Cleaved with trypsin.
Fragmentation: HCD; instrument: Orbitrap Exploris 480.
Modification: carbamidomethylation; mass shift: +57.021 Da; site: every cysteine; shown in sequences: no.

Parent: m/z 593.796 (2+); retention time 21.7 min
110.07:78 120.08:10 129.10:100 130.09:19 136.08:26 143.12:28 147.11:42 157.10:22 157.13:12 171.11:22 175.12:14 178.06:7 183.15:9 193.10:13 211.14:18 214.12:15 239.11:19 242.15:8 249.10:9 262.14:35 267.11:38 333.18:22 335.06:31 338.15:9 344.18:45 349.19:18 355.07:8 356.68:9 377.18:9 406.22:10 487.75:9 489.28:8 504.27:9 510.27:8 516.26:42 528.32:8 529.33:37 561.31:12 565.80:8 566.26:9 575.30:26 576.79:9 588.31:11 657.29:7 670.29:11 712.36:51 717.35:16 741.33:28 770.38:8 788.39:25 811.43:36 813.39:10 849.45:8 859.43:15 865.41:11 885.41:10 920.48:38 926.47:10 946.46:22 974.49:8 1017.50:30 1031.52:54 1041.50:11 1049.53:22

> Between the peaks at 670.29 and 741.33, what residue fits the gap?
The interval measures 71.04 and matches alanine (A), residue mass 71.04.

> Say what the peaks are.
imm. H = 110.07; imm. F = 120.08; y1-H2O = 129.10; y1-NH3 = 130.09; y1 = 147.11; a2 = 239.11; b2-H2O = 249.10; y2 = 262.14; b2 = 267.11; y3 = 333.18; b3 = 338.15; y10-H2O 2+ = 516.26; b6 = 670.29; b7 = 741.33; y8 = 849.45; y9 = 920.48; y10-H2O = 1031.52; y10 = 1049.53

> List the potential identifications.
* HEAAFNAIADK, probability 99%

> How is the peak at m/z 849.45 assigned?
Peak m/z 849.45 -> y8: the last 8 residues (AFNAIADK), charge 1+.

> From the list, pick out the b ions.
b2, b3, b6 and b7.

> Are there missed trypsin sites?
None.